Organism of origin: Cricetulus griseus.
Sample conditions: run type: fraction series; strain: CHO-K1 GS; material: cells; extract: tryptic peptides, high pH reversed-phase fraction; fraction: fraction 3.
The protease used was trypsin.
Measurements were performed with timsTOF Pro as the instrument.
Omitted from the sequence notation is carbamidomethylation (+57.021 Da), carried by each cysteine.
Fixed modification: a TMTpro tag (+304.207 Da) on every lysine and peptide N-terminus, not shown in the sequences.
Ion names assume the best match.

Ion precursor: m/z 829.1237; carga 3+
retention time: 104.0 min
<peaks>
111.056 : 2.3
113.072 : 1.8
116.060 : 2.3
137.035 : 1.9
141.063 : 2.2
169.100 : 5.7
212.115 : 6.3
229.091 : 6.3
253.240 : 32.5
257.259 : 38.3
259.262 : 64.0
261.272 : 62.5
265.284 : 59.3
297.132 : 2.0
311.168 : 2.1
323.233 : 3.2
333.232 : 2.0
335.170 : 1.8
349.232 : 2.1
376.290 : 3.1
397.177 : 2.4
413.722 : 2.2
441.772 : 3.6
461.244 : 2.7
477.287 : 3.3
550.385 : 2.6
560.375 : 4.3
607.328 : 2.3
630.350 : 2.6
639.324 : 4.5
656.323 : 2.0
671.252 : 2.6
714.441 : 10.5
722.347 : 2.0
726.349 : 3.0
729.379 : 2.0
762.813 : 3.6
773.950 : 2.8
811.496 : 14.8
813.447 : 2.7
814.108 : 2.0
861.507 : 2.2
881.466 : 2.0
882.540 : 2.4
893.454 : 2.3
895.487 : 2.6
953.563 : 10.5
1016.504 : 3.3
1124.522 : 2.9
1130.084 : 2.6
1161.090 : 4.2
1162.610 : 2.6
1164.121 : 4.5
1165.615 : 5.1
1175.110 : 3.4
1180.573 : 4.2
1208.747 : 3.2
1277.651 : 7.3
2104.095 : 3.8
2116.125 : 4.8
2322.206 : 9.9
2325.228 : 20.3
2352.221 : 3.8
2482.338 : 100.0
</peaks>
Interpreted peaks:
b6	811.496
b8	953.563
b5	714.441
y17	1277.651
y17++	639.324
b3	560.375
y16	1180.573
b11	1208.747
a1	376.290
b7	882.540
y11	881.466
What it could be:
- VVGPGPAAIAAPGGGGAGPPAVGGGGGR, 0.90
PTMs: only the fixed ones
Theoretical neutral mass: 2484.3522 Da
Source protein: Oxysterol-binding protein (A0A8C2QMY1)